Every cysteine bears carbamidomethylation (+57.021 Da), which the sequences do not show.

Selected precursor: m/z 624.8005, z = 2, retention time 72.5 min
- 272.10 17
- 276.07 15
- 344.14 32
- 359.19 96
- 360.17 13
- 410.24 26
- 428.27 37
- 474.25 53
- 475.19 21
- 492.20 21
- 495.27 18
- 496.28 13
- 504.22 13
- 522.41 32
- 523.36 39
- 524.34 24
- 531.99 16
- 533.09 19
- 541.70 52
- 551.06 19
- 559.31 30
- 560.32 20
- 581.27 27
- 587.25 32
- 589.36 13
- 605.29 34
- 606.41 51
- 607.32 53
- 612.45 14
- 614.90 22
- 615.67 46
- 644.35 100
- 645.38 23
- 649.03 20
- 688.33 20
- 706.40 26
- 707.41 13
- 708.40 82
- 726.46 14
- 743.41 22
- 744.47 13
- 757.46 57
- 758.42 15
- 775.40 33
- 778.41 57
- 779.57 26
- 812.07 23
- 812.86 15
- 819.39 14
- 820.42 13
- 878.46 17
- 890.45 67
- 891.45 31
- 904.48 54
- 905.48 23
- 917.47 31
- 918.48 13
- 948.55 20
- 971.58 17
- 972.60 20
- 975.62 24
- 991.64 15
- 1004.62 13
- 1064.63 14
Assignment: SPFCLGIDPSR
Confidence in the match: 90%
PTMs: only the fixed ones
Chemical formula: C54H85N15O17S
Calculated monoisotopic mass: 1247.5969 Da
Precursor mass error: -8.3 ppm
Bond coverage: 8 of 10
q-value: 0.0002
From protein: Orotidine 5'-phosphate decarboxylase (pyrF, P24220)
Location: 19-29
Organism: Myxococcus xanthus
Measured neutral mass: 1247.586 Da
Stretches of unproven order: P9-R11
Peak identities:
359.19,y3
360.17,y3 isotope
474.25,y4
475.19,y4 isotope
492.20,b4
581.27,y10++
587.25,y5
605.29,b5
615.67,precursor-H2O++
644.35,y6
645.38,y6 isotope
757.46,y7
758.42,y7 isotope
775.40,b7
890.45,b8
891.45,b8 isotope
917.47,y8
918.48,y8 isotope
1064.63,y9

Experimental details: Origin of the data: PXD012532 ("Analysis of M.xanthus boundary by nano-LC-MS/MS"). Species sampled: Myxococcus xanthus DK 1622. The sample: strain: DK1622; material: colony cells from interaction zone; medium: CTT agar (1.5%); pairing: wild type with wild type (non-boundary); genotype: wild type. Protein digestion was performed with trypsin. The mass spectrometer used was LTQ Orbitrap Velos, with CID as the fragmentation method. Expect fragment mass errors of up to 0.5 m/z.